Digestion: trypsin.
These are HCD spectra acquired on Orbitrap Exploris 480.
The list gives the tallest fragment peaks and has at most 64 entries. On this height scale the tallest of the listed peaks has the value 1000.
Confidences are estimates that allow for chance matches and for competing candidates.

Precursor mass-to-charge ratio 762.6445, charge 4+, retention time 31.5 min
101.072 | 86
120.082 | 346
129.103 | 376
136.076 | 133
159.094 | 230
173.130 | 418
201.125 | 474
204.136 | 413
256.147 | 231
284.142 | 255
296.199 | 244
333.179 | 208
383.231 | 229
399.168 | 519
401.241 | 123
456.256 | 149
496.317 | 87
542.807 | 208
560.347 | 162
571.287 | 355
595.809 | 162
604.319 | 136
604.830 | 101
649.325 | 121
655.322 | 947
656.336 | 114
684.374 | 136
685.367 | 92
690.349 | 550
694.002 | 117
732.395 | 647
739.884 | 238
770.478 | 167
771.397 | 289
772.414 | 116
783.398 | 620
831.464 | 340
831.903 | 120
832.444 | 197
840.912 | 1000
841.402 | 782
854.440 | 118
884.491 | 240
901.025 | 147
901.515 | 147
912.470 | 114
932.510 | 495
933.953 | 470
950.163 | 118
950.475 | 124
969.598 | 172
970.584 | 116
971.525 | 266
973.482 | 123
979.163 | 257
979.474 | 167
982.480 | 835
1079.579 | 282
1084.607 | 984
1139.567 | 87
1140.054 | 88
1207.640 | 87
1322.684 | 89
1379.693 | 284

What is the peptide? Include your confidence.
- ISLSIKQAGADPWDSVGDQFTVGDKVEGK, 0.99

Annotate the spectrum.
mz,ion
101.072,imm(Q)
120.082,imm(F)
129.103,y_1-18
159.094,imm(W)
173.130,a_2
201.125,b_2
204.136,y_2
256.147,internal-PW-28
284.142,internal-PW
296.199,b_3-18
333.179,y_3
383.231,b_4-18
399.168,internal-DPW
401.241,b_4
496.317,b_5-18
542.807,b_11^2+
560.347,y_5
595.809,y_11-17^2+
604.319,y_11^2+
655.322,y_18^3+
684.374,b_13^2+
690.349,y_13^2+
732.395,y_7
739.884,y_14^2+
770.478,b_7
783.398,y_15^2+
831.464,y_8
831.903,y_16-18^2+
840.912,y_16^2+
854.440,b_17-18^2+
932.510,y_9
933.953,y_17^2+
973.482,y_18-18^2+
982.480,y_18^2+
1079.579,y_10
1084.607,b_11
1207.640,y_11
1379.693,y_13